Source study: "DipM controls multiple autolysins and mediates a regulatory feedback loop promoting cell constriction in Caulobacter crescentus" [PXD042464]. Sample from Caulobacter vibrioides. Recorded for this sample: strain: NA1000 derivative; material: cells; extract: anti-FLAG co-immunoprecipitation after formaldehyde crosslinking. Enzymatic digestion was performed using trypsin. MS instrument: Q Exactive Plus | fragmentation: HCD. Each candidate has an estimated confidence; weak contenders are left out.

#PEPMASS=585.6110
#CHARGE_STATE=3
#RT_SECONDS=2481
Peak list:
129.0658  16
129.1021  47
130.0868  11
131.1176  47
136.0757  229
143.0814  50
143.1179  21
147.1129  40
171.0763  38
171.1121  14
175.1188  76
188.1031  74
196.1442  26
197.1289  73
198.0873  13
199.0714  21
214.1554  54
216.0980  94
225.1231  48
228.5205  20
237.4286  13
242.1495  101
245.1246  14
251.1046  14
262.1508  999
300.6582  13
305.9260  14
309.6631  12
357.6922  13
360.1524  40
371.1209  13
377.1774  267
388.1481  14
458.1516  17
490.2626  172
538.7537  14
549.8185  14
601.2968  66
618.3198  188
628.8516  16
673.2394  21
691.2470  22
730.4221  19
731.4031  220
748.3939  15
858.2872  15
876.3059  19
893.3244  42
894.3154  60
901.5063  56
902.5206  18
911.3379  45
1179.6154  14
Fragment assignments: 175.12: y_1+ +R, 262.15: y_2+ +S, 377.18: y_3+ +D, 245.12: y_2-NH3+, 360.15: y_3-NH3+
Possible sequences:
1) MIFEDQMAALEVDSR: 0.60